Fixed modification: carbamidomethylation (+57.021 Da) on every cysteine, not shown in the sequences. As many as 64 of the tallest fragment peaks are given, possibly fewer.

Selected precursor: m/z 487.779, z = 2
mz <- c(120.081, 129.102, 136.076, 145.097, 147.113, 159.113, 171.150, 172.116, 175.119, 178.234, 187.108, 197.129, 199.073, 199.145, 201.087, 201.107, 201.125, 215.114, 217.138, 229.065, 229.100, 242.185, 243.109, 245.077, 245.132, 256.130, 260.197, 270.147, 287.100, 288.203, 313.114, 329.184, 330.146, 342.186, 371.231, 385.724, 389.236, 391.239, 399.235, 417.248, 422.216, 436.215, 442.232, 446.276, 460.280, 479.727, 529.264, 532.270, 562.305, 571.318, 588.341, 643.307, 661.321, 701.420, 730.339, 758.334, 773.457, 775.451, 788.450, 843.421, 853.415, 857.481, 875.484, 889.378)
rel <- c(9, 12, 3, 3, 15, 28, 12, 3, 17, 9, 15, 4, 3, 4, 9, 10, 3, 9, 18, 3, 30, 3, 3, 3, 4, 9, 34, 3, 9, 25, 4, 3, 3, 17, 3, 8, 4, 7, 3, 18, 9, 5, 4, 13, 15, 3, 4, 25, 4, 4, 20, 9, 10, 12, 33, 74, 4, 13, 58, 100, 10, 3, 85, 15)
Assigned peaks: 129.102 = y1-H2O+, 147.113 = y1+, 159.113 = a2+, 187.108 = b2+, 242.185 = y2-H2O+, 256.130 = b3-H2O+, 260.197 = y2+, 329.184 = int. SLQ, 371.231 = y3-H2O+, 385.724 = y7-H2O++, 389.236 = y3+, 442.232 = int. LQAE, 460.280 = y4+, 588.341 = y5+, 701.420 = y6+, 788.450 = y7+, 857.481 = y8-H2O+, 875.484 = y8+
Proposed peptide: VSSLQAELK
Certainty: 0.99
Other candidates: none
Chemical formula: C42H75N11O15; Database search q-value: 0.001; Source protein: Optineurin isoform X3 (LOC113505350, A0A7E5WU49); Protein positions: 313-321; Organism: Trichoplusia ni; Stretches of unproven order: none

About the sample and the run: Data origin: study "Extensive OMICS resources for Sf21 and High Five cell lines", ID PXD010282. The study covers Spodoptera frugiperda and Trichoplusia ni. The sample: strain: High Five; material: cells; extract: tryptic peptides, high pH reversed-phase prefractionated; method: MaxQuant Andromeda peak list, HCD FTMS. Proteolysis was carried out with trypsin. These are deconvoluted peaks, so an ion of higher charge, the precursor included, can appear at its 1+ m/z.